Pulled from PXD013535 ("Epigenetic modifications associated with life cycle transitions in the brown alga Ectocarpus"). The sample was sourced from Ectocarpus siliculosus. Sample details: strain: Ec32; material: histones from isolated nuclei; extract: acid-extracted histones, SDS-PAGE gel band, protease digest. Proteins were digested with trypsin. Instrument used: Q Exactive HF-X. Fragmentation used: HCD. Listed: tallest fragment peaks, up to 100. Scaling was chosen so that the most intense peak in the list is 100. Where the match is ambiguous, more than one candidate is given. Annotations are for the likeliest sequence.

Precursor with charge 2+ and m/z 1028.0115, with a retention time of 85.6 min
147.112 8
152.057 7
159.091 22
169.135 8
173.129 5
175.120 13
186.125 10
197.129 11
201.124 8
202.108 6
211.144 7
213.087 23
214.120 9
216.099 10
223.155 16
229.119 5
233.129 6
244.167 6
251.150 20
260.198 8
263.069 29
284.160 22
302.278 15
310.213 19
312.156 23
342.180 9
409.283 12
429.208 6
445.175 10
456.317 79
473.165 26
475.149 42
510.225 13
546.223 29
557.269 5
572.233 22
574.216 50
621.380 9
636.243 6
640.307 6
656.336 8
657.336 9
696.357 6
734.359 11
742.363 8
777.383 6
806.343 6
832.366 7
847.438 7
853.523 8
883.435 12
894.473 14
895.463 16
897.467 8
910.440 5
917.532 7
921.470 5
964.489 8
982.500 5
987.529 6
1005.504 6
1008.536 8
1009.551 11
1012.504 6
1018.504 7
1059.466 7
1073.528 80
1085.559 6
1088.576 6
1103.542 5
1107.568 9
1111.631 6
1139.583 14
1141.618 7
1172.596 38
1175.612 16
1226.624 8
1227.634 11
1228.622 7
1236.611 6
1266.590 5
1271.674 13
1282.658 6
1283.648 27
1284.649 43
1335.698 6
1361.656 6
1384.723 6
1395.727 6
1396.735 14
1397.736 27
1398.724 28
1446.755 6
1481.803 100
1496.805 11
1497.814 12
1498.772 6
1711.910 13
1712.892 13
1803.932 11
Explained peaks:
147.112: y(1)
734.359: y(6)
847.438: y(7)
1073.528: y(9)
1172.596: y(10)
1271.674: y(11)
1481.803: y(13)
263.069: b(2)
475.149: b(4)
574.216: b(5)
883.435: b(8)
982.500: b(9)
964.489: b(9)-H2O
546.223: a(5)
310.213: int. VPL
312.156: int. PDV
409.283: int. VPLV
696.357: int. PEINLE
Assignment: M(+15.99)DPDVPLVVPEINLEAC(+57.02)K
Probability: 0.99
Modified residues: oxidation on M1 and carbamidomethylation on C17 | Chemical formula: C89H147N21O30S2 | Theoretical neutral mass: 2054.0064 Da | Error: +1.0 ppm | Share of listed intensity explained: 34% | From protein: aspartate-semialdehyde dehydrogenase (Esi_0002_0158, D7FQ51) | Position in protein: 105-122 | Taxon: Ectocarpus siliculosus | Precursor neutral mass: 2054.008 Da | Residues whose order the peaks leave open: M1-D2, P3-D4, P6-L7, P10-E11, N13-C17